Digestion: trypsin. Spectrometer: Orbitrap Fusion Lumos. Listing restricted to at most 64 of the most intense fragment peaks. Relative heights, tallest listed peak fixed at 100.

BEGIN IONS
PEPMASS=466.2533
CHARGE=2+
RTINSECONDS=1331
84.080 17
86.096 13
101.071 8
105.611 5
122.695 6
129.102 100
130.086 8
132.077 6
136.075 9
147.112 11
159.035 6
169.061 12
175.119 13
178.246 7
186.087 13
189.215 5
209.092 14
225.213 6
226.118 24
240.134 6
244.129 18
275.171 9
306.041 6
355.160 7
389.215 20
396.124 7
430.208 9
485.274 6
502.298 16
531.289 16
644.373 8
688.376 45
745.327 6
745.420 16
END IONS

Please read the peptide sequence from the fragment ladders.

The precursor at m/z 466.2533, charge 2+, has a neutral mass of 930.492 Da.

Start at 19.018 (water plus a proton) and follow the y series from the C-terminus:
y1 147.112: +128.094 = K
y2 275.171: +128.059 = Q
y3 389.215: +114.044 = N
y4 502.298: +113.083 = L/I
y5 688.376: +186.078 = W
Delta mass, final y ion to intact peptide (MH+): 243.12 = a gap (could be D + K, or R + S, in either order)

The b series goes from the N-terminus, and its starting value is a proton (1.007):
b2 244.129: +243.122 = a gap (could be D + K, or R + S, in either order)
b3 430.208: +186.079 = W

Putting the steps together: {243.122}WLNQK. This is not a full sequence. L = Leu or Ile.

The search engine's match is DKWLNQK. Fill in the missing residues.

243.122 Da is DK, whose residues add up to 243.122.
Total: 930.492 Da calculated, 930.492 Da from the precursor.

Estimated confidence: 99%
Fragment ions: [(147.112, "y1"), (275.171, "y2"), (389.215, "y3"), (502.298, "y4"), (688.376, "y5"), (244.129, "b2"), (430.208, "b3"), (129.102, "y1-H2O"), (130.086, "y1-NH3"), (485.274, "y4-NH3"), (226.118, "b2-H2O"), (84.080, "immonium K-NH3"), (86.096, "immonium L/I"), (101.071, "immonium Q")]